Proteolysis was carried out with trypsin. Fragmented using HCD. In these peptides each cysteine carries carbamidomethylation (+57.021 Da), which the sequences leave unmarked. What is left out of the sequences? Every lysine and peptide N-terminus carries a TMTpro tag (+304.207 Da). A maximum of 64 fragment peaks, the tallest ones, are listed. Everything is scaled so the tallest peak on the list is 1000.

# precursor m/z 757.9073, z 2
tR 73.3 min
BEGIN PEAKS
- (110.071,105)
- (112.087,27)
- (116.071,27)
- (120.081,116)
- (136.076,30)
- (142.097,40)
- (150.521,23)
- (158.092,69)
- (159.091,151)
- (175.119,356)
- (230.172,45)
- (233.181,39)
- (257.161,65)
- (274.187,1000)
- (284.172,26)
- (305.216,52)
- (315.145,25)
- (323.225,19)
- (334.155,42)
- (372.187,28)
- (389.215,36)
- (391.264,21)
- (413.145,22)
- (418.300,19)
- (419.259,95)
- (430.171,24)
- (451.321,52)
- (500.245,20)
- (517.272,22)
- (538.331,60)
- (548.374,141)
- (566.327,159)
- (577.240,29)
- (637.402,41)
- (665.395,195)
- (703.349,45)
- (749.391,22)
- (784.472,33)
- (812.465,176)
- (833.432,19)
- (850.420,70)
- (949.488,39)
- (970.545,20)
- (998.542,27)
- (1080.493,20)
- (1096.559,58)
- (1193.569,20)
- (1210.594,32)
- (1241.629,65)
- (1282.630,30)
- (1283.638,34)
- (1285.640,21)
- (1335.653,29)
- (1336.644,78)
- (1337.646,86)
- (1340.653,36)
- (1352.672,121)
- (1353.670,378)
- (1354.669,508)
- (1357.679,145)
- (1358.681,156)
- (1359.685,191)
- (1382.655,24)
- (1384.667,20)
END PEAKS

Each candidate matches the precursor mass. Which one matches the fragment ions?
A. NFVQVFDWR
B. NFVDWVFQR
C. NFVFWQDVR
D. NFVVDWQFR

(C)

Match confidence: 99%
Fragment assignments:
112.087 immonium R-NH3
120.081 immonium F
158.092 y1-NH3
159.091 immonium W
175.119 y1
257.161 y2-NH3
274.187 y2
305.216 cleaved tag
315.145 internal WQ
334.155 internal FW
372.187 y3-NH3
389.215 y3
391.264 a1
419.259 b1
430.171 internal WQD
500.245 y4-NH3
517.272 y4
538.331 a2
566.327 b2
577.240 internal FWQD
637.402 a3
665.395 b3
703.349 y5
749.391 p-NH3++
784.472 a4
812.465 b4
850.420 y6
949.488 y7
970.545 a5
998.542 b5
1096.559 y8
1241.629 b7